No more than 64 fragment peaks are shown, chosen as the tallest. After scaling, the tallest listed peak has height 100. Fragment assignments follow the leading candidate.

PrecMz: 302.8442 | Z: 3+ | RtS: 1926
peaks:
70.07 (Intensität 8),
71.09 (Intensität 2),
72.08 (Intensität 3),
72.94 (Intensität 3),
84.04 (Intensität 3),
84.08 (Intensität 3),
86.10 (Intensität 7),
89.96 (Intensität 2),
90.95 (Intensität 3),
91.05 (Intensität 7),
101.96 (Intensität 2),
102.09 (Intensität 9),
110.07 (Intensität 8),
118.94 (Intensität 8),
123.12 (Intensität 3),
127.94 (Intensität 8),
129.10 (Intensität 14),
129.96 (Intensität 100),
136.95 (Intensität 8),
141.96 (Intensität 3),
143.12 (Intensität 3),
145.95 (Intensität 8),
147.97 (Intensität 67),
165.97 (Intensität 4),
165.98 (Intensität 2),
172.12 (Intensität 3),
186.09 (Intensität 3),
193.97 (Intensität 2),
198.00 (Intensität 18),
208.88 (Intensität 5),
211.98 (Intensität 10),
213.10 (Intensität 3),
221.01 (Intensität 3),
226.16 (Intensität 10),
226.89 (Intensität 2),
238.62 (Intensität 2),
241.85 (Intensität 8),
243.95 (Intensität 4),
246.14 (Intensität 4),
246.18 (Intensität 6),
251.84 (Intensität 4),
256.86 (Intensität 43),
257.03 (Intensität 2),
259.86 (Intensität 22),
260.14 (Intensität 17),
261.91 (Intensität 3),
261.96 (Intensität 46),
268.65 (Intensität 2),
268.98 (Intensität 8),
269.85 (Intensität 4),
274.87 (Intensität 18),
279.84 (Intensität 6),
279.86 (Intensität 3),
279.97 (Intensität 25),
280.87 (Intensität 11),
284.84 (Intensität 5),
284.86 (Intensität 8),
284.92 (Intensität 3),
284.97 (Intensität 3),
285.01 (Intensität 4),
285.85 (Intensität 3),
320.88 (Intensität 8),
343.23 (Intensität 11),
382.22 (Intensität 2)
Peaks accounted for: 246.18 is y2 +KV | 343.23 is y3 +P | 172.12 is y3++ | 246.14 is y7+++ | 238.62 is b5-NH3++ | 143.12 is a2 | 70.07 is P immonium | 72.08 is V immonium | 84.04 is Q-NH3 immonium | 84.08 is K-NH3 immonium | 86.10 is L/I immonium | 110.07 is H immonium
Suggested sequence: GLHGQAPKV
ID confidence: toss-up

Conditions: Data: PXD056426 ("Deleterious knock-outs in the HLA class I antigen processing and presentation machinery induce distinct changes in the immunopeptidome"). Organism of origin: Homo sapiens. Experimental condition: strain: HAP1; material: cultured cells; extract: HLA class I immunopeptides (W6/32 immunoprecipitation). Digestion protocol: none (no protease). The fragmentation method was HCD, and the measurements were made on Q Exactive HF.